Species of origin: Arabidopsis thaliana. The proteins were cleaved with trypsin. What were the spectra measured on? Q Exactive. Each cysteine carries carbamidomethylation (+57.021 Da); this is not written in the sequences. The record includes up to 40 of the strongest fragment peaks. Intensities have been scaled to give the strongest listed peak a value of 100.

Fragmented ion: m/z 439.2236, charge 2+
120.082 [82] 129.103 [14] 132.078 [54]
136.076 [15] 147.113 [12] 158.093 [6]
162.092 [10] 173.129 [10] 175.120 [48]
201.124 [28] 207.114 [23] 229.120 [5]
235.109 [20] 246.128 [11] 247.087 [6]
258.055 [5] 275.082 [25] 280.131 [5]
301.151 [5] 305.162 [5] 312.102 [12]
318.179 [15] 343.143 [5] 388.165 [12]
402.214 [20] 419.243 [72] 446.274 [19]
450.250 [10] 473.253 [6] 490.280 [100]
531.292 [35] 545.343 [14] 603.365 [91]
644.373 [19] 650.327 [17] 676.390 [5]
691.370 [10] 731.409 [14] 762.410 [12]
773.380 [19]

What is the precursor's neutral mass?
876.433 Da, i.e. (m/z − 1.00728) × 2.

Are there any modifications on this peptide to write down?
No, none.

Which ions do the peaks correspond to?
y1+ +R at 175.120, y3+ +PF at 419.243, y4+ +A at 490.280, y5+ +L at 603.365, b2+ +NC at 275.082, b3+ +L at 388.165, y1-NH3+ at 158.093, y2-NH3+ at 305.162, y3-NH3+ at 402.214, y4-NH3+ at 473.253, b2-NH3+ at 258.055, a2+ at 247.087, imm. F at 120.082

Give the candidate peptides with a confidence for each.
NCLAPFR (99%)

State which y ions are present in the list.
y1, y3, y4 and y5.

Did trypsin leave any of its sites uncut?
No site was missed.

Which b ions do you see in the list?
b2 and b3.